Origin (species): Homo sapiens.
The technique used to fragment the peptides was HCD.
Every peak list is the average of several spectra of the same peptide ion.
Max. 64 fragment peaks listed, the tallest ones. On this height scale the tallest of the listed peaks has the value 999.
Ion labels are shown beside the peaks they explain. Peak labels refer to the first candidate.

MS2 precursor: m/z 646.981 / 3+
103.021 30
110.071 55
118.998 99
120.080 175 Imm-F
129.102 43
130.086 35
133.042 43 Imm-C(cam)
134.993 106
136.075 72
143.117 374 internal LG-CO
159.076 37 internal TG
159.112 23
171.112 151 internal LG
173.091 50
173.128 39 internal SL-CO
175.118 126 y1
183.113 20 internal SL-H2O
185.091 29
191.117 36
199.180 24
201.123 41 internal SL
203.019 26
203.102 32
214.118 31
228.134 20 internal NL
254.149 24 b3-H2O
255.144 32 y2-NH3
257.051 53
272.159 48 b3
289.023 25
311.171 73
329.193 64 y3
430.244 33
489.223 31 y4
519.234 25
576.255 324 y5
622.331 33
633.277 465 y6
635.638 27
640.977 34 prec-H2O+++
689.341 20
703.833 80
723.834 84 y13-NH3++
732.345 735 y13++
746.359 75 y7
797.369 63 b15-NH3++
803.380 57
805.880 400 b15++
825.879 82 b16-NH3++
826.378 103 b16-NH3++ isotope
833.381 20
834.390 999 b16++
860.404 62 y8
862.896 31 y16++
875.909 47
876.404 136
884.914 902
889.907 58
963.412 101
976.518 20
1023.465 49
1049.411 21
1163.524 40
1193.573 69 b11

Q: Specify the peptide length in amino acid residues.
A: Peptide length = 18 residues.

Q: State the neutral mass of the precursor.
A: 1937.921 Da, from (m/z − 1.00728) × 3.

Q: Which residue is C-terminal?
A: Arginine (R)

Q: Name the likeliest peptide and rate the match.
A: LTGFGSRSLC[Carbamidomethyl]NLGSC[Carbamidomethyl]GPR 0.95

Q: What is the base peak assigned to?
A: The signal at m/z 834.390 corresponds to b16++, namely the first 16 residues (LTGFGSRSLCNLGSCG), charge 2+.